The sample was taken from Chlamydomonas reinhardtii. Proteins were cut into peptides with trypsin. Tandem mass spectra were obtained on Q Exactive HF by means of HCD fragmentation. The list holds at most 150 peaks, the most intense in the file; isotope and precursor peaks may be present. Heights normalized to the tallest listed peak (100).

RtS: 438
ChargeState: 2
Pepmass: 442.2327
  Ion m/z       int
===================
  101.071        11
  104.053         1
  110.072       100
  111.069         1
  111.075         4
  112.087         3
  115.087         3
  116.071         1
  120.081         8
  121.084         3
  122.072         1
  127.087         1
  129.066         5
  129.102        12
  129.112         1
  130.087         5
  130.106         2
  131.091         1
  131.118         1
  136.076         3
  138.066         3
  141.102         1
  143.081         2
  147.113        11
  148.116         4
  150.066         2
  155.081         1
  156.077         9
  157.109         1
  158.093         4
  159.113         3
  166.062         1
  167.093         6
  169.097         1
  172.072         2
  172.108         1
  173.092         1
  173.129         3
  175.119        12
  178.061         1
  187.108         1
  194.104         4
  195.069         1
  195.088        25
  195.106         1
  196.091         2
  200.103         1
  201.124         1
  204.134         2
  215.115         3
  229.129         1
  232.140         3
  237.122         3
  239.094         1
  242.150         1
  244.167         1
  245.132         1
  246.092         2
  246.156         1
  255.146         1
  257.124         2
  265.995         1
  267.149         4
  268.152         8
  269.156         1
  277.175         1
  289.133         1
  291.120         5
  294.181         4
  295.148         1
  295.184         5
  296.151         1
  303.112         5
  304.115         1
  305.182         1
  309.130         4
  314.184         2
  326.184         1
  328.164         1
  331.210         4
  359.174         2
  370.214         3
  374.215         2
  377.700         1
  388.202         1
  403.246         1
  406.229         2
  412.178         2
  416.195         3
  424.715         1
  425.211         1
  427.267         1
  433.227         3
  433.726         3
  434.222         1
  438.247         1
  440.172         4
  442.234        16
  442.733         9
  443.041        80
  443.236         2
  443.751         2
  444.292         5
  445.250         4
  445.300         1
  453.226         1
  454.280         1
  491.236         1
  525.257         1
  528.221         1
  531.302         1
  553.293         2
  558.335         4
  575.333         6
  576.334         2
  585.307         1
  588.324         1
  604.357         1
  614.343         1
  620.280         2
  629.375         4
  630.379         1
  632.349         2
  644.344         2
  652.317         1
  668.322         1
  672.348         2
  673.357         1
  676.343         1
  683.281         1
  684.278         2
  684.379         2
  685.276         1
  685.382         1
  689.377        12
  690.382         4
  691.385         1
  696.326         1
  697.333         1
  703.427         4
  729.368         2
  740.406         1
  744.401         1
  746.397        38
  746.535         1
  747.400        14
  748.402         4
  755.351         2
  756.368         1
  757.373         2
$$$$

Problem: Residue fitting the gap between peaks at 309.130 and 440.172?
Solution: That is a gap of 131.042, so it matches methionine (M) (residue mass 131.040).

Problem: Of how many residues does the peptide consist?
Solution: 8 residues.

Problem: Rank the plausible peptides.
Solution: HGNMIVGR (prob. 0.99)

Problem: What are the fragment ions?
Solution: M immonium = 104.05, H immonium = 110.07, H immonium iso1 = 111.08, R-17 immonium = 112.09, R immonium = 129.11, y1-18 = 157.11, y1-17 = 158.09, a2 = 167.09, GN internal = 172.07, y1 = 175.12, b2 = 195.09, b2 iso1 = 196.09, y2-17 = 215.12, y2 = 232.14, MI internal = 245.13, NM internal = 246.09, b3-18 = 291.12, GNM internal = 303.11, GNM internal iso1 = 304.12, b3 = 309.13, y3-17 = 314.18, y3 = 331.21, NMI internal = 359.17, a4 = 412.18, GNMI internal = 416.20, y4-17 = 427.27, prec-18^2 = 433.23, prec-18^2 iso1 = 433.73, b4 = 440.17, prec^2 = 442.23, prec^2 iso1 = 442.73, prec^2 iso2 = 443.24, y4 = 444.29, y5 = 575.33, y5 iso1 = 576.33, b6 = 652.32, y6-17 = 672.35, y6-17 iso1 = 673.36, y6 = 689.38, y6 iso1 = 690.38, y6 iso2 = 691.39, y7-17 = 729.37, y7 = 746.40, y7 iso1 = 747.40, y7 iso2 = 748.40

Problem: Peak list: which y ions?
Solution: y1, y2, y3, y4, y5, y6 and y7.

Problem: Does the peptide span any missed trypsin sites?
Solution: The peptide contains none.

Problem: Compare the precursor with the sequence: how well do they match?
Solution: Referenced to the computed m/z of 442.2320, the error is +1.6 ppm.

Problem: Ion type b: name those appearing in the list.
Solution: b2, b3, b4 and b6.